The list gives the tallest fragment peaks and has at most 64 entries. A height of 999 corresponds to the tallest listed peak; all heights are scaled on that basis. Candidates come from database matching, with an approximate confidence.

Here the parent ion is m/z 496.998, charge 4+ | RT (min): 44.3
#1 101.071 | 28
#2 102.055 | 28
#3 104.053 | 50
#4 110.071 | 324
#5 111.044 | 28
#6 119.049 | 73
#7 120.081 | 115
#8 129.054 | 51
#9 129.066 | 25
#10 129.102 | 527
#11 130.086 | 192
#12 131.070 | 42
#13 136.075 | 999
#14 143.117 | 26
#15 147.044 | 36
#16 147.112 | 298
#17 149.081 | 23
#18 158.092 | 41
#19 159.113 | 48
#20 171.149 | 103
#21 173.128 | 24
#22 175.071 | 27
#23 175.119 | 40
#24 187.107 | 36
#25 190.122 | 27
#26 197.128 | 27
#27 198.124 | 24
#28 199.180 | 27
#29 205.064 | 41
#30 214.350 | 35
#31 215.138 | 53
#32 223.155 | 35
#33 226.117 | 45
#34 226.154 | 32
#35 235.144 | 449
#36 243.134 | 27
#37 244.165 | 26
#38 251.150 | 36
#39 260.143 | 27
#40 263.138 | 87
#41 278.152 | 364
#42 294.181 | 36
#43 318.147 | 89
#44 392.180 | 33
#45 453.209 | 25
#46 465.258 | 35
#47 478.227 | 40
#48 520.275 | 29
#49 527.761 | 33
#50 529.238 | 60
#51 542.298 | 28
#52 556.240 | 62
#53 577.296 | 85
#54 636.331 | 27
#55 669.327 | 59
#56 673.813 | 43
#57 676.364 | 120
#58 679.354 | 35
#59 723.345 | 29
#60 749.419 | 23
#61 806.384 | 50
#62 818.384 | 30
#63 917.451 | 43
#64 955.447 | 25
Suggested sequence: YVVSGSKDETIHIYDMK
Estimated probability: 90%
Theoretical neutral mass: 1983.9612 Da
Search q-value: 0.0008
Protein's organism: Mus musculus
Neutral mass: 1983.963 Da
Order not shown by the fragments: Y1-V2, V3-I11, Y14-D15
Ion assignments: {"y1+": 147.11, "y2+": 278.15, "y4+": 556.24, "y5+": 669.33, "y6+": 806.38, "b2+": 263.14, "y1-H2O+": 129.10, "y1-NH3+": 130.09, "y2-H2O+": 260.14, "a2+": 235.14, "int VS-CO": 159.11, "int VS": 187.11, "int TI-H2O": 197.13, "int TI": 215.14, "int IH-CO": 223.16, "int IH": 251.15, "int IYD": 392.18, "int HIYD": 529.24, "immonium E": 102.06, "immonium M": 104.05, "immonium H": 110.07, "immonium Y": 136.08}
Likely interfering peptide: M[Oxidation]GIVGPEFK [z=2] - b2+ 205.06, y2+ 294.18, b3+ 318.15, y4+ 520.28, y5+ 577.30, y6+ 676.36

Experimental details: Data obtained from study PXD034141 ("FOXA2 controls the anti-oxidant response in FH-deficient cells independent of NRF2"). Sample origin: Mus musculus. The digestion used trypsin. Run on Q Exactive HF, fragmented with HCD.